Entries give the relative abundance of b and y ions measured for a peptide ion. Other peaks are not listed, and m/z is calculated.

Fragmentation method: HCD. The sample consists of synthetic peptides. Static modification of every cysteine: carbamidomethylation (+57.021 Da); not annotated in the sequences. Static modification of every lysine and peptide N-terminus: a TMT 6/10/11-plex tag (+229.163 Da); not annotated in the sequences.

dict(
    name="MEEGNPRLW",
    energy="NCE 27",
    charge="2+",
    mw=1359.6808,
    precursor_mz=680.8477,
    peak_mz=[205.097,318.181,361.211,490.253,522.261,571.335,619.296,676.317,685.378,742.399,790.360,871.442,1000.485],
    I=[29,14,17,27,86,33,44,15,6,44,100,29,31],
    annotation=["y(1)","y(2)","b(1)","b(2)","b(7)(2+)","y(4)","b(3)","b(4)","y(5)","y(6)","b(5)","y(7)","y(8)"]
)

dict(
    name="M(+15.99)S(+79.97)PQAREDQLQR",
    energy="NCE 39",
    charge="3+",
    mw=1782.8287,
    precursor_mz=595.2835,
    peak_mz=[175.119,303.178,377.206,416.262,472.749,508.268,544.320,572.297,620.823,659.347,788.390],
    I=[51,7,2,6,6,13,42,4,100,12,15],
    annotation=["y(1)","y(2)","b(1)","y(3)","y(7)(2+)","y(8)(2+)","y(4)","y(9)(2+)","y(10)(2+)","y(5)","y(6)"]
)

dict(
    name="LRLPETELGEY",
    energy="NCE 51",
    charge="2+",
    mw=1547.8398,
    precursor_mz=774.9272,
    peak_mz=[182.081,343.254,419.771,470.295,499.355,534.816,612.439,709.492,838.535,939.582,1068.625],
    I=[100,83,34,14,66,14,11,6,34,11,17],
    annotation=["y(1)","b(1)","b(5)(2+)","b(6)(2+)","b(2)","b(7)(2+)","b(3)","b(4)","b(5)","b(6)","b(7)"]
)

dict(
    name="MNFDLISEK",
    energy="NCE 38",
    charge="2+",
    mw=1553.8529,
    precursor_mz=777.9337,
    peak_mz=[361.211,376.276,475.254,505.318,592.350,622.322,705.434,737.349,818.518,850.433,933.545,963.517,1050.549,1080.614,1179.592,1194.657],
    I=[44,64,29,26,52,11,27,100,34,37,12,19,6,7,7,7],
    annotation=["b(1)","y(1)","b(2)","y(2)","y(3)","b(3)","y(4)","b(4)","y(5)","b(5)","y(6)","b(6)","b(7)","y(7)","b(8)","y(8)"]
)

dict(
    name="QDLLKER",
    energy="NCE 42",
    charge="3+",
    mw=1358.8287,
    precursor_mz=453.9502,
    peak_mz=[175.119,304.162,331.213,358.229,387.755,444.297,473.256,501.811,528.845,586.340,661.419,699.424,774.503,887.588,1002.615],
    I=[77,7,6,25,4,51,100,8,15,29,2,11,2,1,3],
    annotation=["y(1)","y(2)","y(3)(2+)","b(1)","y(4)(2+)","y(5)(2+)","b(2)","y(6)(2+)","b(5)(2+)","b(3)","y(3)","b(4)","y(4)","y(5)","y(6)"]
)

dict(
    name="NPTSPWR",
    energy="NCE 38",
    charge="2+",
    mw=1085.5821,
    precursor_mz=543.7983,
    peak_mz=[175.119,344.213,361.198,372.195,458.251,542.314,545.283,629.346,646.331,743.383,912.478],
    I=[84,100,1,2,12,22,9,61,4,55,10],
    annotation=["y(1)","b(1)","y(2)","y(6)(2+)","y(3)","b(3)","y(4)","b(4)","y(5)","y(6)","b(6)"]
)

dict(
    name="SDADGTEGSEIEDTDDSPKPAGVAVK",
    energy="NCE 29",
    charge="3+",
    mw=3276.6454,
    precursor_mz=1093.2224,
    peak_mz=[376.276,432.229,475.344,503.266,546.381,618.293,662.939,702.471,706.456,763.969,776.362,870.561,872.006,905.405,929.520,1050.583,1158.620,1178.501,1187.131,1204.553,1288.598,1291.585,1324.872,1330.687,1411.904,1423.719,1451.696,1535.655,1751.729,1866.756],
    I=[20,17,8,7,7,43,25,8,100,27,6,44,34,10,9,5,6,8,9,20,6,5,6,25,9,5,8,17,6,25],
    annotation=["y(1)","b(2)","y(2)","b(3)","y(3)","b(4)","y(9)(2+)","y(5)","y(10)(2+)","y(11)(2+)","b(6)","y(7)","y(13)(2+)","b(7)","y(14)(2+)","y(16)(2+)","y(18)(2+)","b(10)","y(19)(2+)","b(19)(2+)","b(21)(2+)","b(11)","y(9)","y(22)(2+)","y(10)","y(24)(2+)","b(25)(2+)","b(13)","b(15)","b(16)"]
)

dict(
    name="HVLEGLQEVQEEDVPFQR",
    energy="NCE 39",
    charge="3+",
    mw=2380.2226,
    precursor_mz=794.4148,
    peak_mz=[175.119,233.652,274.153,290.194,303.178,354.716,367.229,383.226,439.768,450.246,466.298,503.798,547.299,568.319,579.382,617.853,646.367,708.424,746.404,761.394,765.446,878.530,890.437,1006.588,1019.479,1135.631,1147.538,1234.699,1246.606,1375.649],
    I=[22,3,2,10,8,12,45,68,15,6,63,28,100,28,37,2,81,41,1,19,77,49,19,19,23,20,18,5,9,3],
    annotation=["y(1)","b(2)(2+)","y(4)(2+)","b(3)(2+)","y(2)","b(4)(2+)","b(1)","b(5)(2+)","b(6)(2+)","y(3)","b(2)","b(7)(2+)","y(4)","b(8)(2+)","b(3)","b(9)(2+)","y(5)","b(4)","b(11)(2+)","y(6)","b(5)","b(6)","y(7)","b(7)","y(8)","b(8)","y(9)","b(9)","y(10)","y(11)"]
)

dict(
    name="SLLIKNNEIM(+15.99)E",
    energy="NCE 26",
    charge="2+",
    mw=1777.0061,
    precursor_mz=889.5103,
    peak_mz=[295.096,317.202,408.180,430.286,507.360,543.370,564.381,621.403,656.454,685.924,742.466,765.308,815.984,1013.712,1122.566,1127.755,1235.650,1241.798,1348.734,1370.841,1461.818,1483.925],
    I=[14,12,6,15,10,21,8,13,16,77,100,2,47,5,7,2,5,1,3,4,2,3],
    annotation=["y(2)","b(1)","y(3)","b(2)","b(5)(2+)","b(3)","b(6)(2+)","b(7)(2+)","b(4)","b(8)(2+)","b(9)(2+)","y(6)","b(10)(2+)","b(5)","y(7)","b(6)","y(8)","b(7)","y(9)","b(8)","y(10)","b(9)"]
)